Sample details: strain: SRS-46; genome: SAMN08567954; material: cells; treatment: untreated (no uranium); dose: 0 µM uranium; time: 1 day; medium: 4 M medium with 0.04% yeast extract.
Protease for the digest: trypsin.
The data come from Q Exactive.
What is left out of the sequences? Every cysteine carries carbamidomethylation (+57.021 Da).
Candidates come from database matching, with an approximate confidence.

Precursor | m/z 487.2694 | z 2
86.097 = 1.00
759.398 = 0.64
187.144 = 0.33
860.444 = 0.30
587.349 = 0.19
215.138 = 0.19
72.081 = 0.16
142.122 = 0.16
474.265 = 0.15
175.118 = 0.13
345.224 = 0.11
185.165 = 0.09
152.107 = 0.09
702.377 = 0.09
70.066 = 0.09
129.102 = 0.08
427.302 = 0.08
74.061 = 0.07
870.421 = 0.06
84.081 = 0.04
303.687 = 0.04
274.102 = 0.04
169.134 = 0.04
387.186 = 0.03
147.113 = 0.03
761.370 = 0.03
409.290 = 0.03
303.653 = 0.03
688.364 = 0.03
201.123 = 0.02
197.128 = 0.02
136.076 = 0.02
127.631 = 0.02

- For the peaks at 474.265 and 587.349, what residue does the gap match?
  The interval measures 113.084 and matches leucine or isoleucine (L/I), residue mass 113.084.

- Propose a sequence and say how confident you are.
  LTGDLEAVR (confidence 99%)

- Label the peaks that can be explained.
  immonium L/I = 86.097, y7 = 759.398, a2 = 187.144, y8 = 860.444, y5 = 587.349, b2 = 215.138, immonium V = 72.081, y4 = 474.265, y1 = 175.118, y3 = 345.224, y6 = 702.377, immonium T = 74.061, internal-TGD = 274.102, b4 = 387.186, b2-H2O = 197.128

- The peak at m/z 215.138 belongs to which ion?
  m/z 215.138: b2, the first 2 residues (LT), charge 1+.

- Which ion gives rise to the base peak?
  The signal at m/z 86.097 is annotated immonium L/I: the immonium ion of leucine or isoleucine.

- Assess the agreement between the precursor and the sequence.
  The error is +0.2 ppm relative to the theoretical m/z of 487.2693.

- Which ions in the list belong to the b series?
  b2 and b4.